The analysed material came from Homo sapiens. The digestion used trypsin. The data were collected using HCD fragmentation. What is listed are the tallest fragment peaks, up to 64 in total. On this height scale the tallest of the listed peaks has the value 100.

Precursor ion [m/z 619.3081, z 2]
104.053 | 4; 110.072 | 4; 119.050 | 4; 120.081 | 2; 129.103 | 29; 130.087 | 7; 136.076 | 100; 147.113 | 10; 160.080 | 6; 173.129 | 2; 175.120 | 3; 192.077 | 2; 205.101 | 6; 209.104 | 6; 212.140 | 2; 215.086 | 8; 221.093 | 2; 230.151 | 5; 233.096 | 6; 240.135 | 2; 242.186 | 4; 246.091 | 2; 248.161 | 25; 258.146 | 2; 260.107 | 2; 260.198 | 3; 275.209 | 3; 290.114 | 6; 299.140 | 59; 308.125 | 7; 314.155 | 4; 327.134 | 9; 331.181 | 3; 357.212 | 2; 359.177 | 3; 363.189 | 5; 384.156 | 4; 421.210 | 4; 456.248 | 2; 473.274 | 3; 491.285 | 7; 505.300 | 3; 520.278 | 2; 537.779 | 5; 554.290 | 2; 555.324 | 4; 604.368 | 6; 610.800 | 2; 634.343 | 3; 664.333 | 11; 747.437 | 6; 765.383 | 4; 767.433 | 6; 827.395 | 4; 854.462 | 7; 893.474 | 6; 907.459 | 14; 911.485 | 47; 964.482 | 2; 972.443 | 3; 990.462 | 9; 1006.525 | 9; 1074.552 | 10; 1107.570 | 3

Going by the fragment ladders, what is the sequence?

Precursor m/z 619.3081, charge 2+, neutral mass 1236.602 Da.

y series read C-terminus first; origin at water plus a proton (19.018):
y1 147.113: +128.095 = K
y2 248.161: +101.048 = T
y3 363.189: +115.028 = D
y4 491.285: +128.096 = K
y5 604.368: +113.083 = L/I
y6 767.433: +163.065 = Y
y7 854.462: +87.029 = S
y8 911.485: +57.023 = G
y9 1074.552: +163.067 = Y
Last y -> MH+ (whole peptide): 163.06 = Y

Beginning at a proton (1.007), read the b ions from the N-terminus:
b2 327.134: +326.127 = a gap consistent with Y + Y
b3 384.156: +57.022 = G
b(n) 990.462: +606.306 = residues not identified by this step
Subtract the last b ion from the whole peptide (MH+, less water): 229.14 = a mass that would fit K + T

Spectrum assigned to YYGSYLKDTK (calc. 1236.603 Da). The steps do not tell L from I, so the letters chosen there are not shown by the ladders.

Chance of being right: 99%
Ion assignments:
m/z 129.103: y1-H2O
m/z 130.087: y1-NH3
m/z 136.076: immonium Y
m/z 147.113: y1
m/z 221.093: YG internal
m/z 230.151: y2-H2O
m/z 242.186: LK internal
m/z 248.161: y2
m/z 290.114: YGS-H2O internal
m/z 299.140: a2
m/z 308.125: YGS internal
m/z 327.134: b2
m/z 357.212: LKD internal
m/z 363.189: y3
m/z 384.156: b3
m/z 421.210: GSYL internal
m/z 456.248: y8 2+
m/z 473.274: y4-H2O
m/z 491.285: y4
m/z 520.278: YLKD internal
m/z 537.779: y9 2+
m/z 604.368: y5
m/z 610.800: parent-NH3 2+
m/z 767.433: y6
m/z 854.462: y7
m/z 893.474: y8-H2O
m/z 911.485: y8
m/z 972.443: b8-H2O
m/z 990.462: b8
m/z 1074.552: y9